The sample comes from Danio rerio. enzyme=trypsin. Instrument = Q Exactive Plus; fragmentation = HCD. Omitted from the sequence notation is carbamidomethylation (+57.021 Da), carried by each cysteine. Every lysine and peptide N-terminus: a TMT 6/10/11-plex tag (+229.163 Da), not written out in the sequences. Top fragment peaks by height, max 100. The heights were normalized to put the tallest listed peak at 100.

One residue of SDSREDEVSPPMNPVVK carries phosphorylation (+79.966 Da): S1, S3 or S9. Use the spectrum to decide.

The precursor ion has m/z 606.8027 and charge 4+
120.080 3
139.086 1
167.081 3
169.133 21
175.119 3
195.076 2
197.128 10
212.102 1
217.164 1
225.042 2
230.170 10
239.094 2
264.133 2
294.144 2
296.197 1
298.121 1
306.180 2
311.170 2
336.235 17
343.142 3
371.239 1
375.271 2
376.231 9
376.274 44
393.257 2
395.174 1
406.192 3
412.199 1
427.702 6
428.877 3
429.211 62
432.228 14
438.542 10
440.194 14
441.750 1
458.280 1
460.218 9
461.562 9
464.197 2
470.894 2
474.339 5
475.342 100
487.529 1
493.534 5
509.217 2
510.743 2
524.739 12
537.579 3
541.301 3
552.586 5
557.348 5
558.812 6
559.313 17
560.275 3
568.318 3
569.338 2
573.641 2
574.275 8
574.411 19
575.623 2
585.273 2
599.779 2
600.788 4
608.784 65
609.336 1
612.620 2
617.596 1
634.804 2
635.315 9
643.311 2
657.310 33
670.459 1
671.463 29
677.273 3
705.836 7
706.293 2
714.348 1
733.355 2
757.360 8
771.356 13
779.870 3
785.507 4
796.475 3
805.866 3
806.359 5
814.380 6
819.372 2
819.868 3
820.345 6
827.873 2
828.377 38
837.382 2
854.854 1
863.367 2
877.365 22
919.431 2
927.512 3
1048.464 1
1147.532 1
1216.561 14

Modification site S9, peptide SDSREDEVS[Phospho]PPMNPVVK. Agreement with b6++ at 460.218, b7++ at 524.739 and b8++ at 574.275 is found for S9 but not for S3. The signal assigned to b2 at 432.228, b6++ at 460.218 and b7++ at 524.739 is compatible with S9 and not with S1.

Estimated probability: 0.99
Fragment matches: y2 = 475.34 | b9-H3PO4++ = 608.78 | y1 = 376.27 | b13-H3PO4++ = 828.38 | b10-H3PO4++ = 657.31 | y4 = 671.46 | b13++ = 877.37 | PV-CO internal = 169.13 | y3 = 574.41 | y4++ = 336.24 | b2 = 432.23 | b9-H3PO4 = 1216.56 | PPMN internal = 440.19 | b12-H3PO4++ = 771.36 | b7++ = 524.74 | PV internal = 197.13 | tag ion = 230.17 | b6++ = 460.22 | b8++ = 574.28 | b11-H3PO4++ = 705.84 | b12++ = 820.35 | y5 = 785.51 | PMN internal = 343.14 | b10++ = 706.29 | b6 = 919.43 | NPV internal = 311.17 | y5++ = 393.26 | NP internal = 212.10 | b7 = 1048.46 | b8 = 1147.53 | PVV internal = 296.20